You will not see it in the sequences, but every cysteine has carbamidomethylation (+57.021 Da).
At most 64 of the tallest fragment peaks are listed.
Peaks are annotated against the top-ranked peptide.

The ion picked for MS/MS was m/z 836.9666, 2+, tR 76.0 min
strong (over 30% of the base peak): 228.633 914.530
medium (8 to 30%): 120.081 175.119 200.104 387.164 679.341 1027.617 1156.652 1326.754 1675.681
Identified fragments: 175.12 y1, 914.53 y8, 1027.62 y9, 1156.65 y10, 1326.75 y12, 200.10 b2, 387.16 b4-NH3, 120.08 imm(F)
Peptide call: QAFGLELPTLSILDR [90%]
Formula: C76H125N19O23
Theoretical neutral mass: 1671.9196 Da
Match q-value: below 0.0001
Stretches of unproven order: Q1-A2, G4-L5, P8-D14

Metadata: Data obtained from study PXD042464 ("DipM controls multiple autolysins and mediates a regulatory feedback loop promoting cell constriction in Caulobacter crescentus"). Sample from Caulobacter vibrioides. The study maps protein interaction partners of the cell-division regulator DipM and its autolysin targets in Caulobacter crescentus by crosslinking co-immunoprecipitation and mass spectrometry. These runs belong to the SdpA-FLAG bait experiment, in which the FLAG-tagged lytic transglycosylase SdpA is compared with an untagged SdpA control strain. Digest: trypsin. Acquisition details: instrument Q Exactive Plus, fragmentation HCD.